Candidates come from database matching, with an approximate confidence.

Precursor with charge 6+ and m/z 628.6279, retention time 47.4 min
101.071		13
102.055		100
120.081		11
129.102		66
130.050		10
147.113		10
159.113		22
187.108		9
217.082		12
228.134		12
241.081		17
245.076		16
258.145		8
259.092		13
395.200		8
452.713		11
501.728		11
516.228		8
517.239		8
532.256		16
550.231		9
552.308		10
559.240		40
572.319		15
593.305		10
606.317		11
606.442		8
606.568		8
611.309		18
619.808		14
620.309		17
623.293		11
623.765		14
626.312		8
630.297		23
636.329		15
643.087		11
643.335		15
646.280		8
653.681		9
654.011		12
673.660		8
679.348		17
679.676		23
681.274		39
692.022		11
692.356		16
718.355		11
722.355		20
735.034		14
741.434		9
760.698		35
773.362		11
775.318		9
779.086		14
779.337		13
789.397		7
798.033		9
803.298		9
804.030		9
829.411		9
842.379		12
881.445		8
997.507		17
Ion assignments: 102.055 is immonium E, 129.102 is y1-H2O, 532.256 is y4, 643.335 is y5-NH3, 101.071 is immonium Q, 654.011 is b18+++, 228.134 is b3, 452.713 is y7++, 147.113 is y1, 775.318 is y12++, 517.239 is y8++, 646.280 is y10++, 395.200 is y6++, 789.397 is y6
Candidate: GGLSVIKPPTDEQQQRPQEEEEEEEDEKPQC(+57.02)K
Assignment confidence: probable, 90%
Mods: carbamidomethylation on C31; Elemental formula: C155H248N44O63S; Theoretical neutral mass: 3765.7276 Da; Precursor error: -1.0 ppm; Matched intensity: 30%; Bonds covered: 9 of 31; Precursor neutral mass: 3765.724 Da; Order not shown by the fragments: G1-L3, S4-Q18, E27-K28, P29-C31

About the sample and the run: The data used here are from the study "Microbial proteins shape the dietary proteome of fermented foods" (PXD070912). Recorded for this sample: material: tempeh; extract: SDS lysate, S-Trap tryptic peptides. Digestion enzyme: trypsin. MS instrument: Orbitrap Exploris 480 | fragmentation: HCD.